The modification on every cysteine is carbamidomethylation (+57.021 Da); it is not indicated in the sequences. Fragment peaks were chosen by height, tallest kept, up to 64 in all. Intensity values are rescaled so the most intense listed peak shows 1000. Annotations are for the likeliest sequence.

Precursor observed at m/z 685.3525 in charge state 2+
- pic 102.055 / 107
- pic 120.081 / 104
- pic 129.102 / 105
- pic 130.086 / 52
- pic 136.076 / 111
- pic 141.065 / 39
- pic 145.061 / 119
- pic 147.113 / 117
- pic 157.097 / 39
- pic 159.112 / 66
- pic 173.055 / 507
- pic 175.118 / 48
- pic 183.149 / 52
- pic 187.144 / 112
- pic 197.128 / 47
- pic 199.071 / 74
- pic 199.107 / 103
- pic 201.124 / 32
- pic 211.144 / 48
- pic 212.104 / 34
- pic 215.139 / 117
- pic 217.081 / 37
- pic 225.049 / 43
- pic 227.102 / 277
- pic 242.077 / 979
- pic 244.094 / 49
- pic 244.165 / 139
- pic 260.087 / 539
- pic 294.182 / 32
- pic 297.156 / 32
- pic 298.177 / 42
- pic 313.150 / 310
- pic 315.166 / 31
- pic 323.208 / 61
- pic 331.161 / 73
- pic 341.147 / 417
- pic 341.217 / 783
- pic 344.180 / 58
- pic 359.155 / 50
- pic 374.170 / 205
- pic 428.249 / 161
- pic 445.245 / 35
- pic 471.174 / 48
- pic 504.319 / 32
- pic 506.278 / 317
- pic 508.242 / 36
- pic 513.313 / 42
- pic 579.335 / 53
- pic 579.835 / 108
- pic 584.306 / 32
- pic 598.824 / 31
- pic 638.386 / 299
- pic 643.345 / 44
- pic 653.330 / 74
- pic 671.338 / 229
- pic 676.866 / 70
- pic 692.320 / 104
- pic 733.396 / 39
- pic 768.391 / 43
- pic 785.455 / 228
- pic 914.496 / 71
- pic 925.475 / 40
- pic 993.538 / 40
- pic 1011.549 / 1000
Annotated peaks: 1011.55 y9, 242.08 b2-18, 341.22 y3, 260.09 b2, 173.06 b1, 341.15 b3-18, 506.28 y9^2+, 638.39 y6, 227.10 int PE, 671.34 int PEFPLS, 785.46 y7, 374.17 int PEF, 428.25 y4, 244.17 y2, 145.06 a1, 147.11 y1, 102.06 Imm-E, 129.10 y1-18, 120.08 Imm-F, 199.11 int PE-28, 331.16 a3, 914.50 y8, 323.21 y3-18, 183.15 int PL-28, 130.09 y1-17, 359.16 b3, 211.14 int PL, 197.13 int VP, 298.18 int PLS, 993.54 y9-18, 445.25 int FPLS, 201.12 int LS, 584.31 int PEFPL
Possible peptides:
* [+43.0058]-ESVPEFPLSPPK: confident, 99%
Modifications: carbamylation on the N-terminus; Chemical formula: C63H96N14O20; Error: -1.5 ppm; Bonds covered: 10 of 11; Species: Homo sapiens; Observed mass: 1368.690 Da; Residues whose order the peaks leave open: P7-L8

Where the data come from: Species of origin: Homo sapiens. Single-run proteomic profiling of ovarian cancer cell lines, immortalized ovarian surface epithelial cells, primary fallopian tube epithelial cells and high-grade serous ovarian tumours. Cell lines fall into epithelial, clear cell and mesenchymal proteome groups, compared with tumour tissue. Experimental condition: material: cell line; strain: TYKNUCP. Proteins were digested with trypsin. Fragment ions were generated by HCD.